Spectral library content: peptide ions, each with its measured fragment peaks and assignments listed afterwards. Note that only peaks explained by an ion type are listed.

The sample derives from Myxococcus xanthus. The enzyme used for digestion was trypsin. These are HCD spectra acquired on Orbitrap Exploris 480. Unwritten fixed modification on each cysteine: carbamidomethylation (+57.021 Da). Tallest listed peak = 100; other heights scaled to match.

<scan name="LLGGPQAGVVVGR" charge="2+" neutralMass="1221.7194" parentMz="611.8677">
<x>283.1399 284.1960 331.2090 340.1620 430.2778 433.2492 441.7611 470.2734 498.7836 529.3478 555.3278 586.3672 657.4044 785.4639 882.5137 939.5399 996.5578</x>
<RelativeIntensity>6 7 15 6 21 11 51 11 7 6 12 68 44 12 31 16 100</RelativeIntensity>
<assignment>"internal GPQ" "b3" "y3" "internal GGPQ" "y4" "y9-NH3++" "y9++" "y10++" "y11++" "y5" "y12++" "y6" "y7" "y8" "y9" "y10" "y11"</assignment>
</scan>
ID confidence: confident

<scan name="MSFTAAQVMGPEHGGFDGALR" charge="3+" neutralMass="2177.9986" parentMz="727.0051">
<x>271.1407 299.1711 318.1445 336.1548 348.1379 366.1474 370.2074 372.1871 407.1927 416.2615 449.1840 465.2322 467.1958 520.2218 578.2819 606.7915 672.3119 721.3329 721.8458 735.3782 776.8684 777.3641 785.8749 792.4000 821.3938 848.4073 856.9124 898.4332 898.9254 907.4370 929.4601 980.9711 1024.4883 1024.9852 1058.5033 1155.5519 1212.5767 1343.6177 1442.6866</x>
<RelativeIntensity>16 13 18 10 43 11 9 11 12 48 16 24 12 9 25 76 79 7 50 12 14 46 32 52 100 9 83 7 8 69 28 33 23 35 6 37 67 50 14</RelativeIntensity>
<assignment>"internal AAQ" "internal AQV" "internal SFT-H2O" "internal SFT" "b3-H2O" "b3" "internal AAQV" "internal TAAQ" "internal SFTA" "y4" "b4-H2O" "y9++" "b4" "b5-H2O" "y11++" "y12++" "y13++" "precursor-NH3+++" "y14++" "y7" "y15-H2O++" "y15-NH3++" "y15++" "y8" "y16++" "y17-NH3++" "y17++" "y18-H2O++" "y18-NH3++" "y18++" "y9" "y19++" "y20++" "y20++ 13C" "y10" "y11" "y12" "y13" "y14"</assignment>
</scan>
ID confidence: confident

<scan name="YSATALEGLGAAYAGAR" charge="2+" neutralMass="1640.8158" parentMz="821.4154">
<x>476.2130 608.3129 679.3544 736.3724 812.4130 849.4621 906.4783 1035.5193 1148.6008 1219.6577</x>
<RelativeIntensity>23 29 21 70 24 75 100 87 65 28</RelativeIntensity>
<assignment>"b5-H2O" "y6" "y7" "y8" "precursor-H2O++" "y9" "y10" "y11" "y12" "y13"</assignment>
</scan>
ID confidence: confident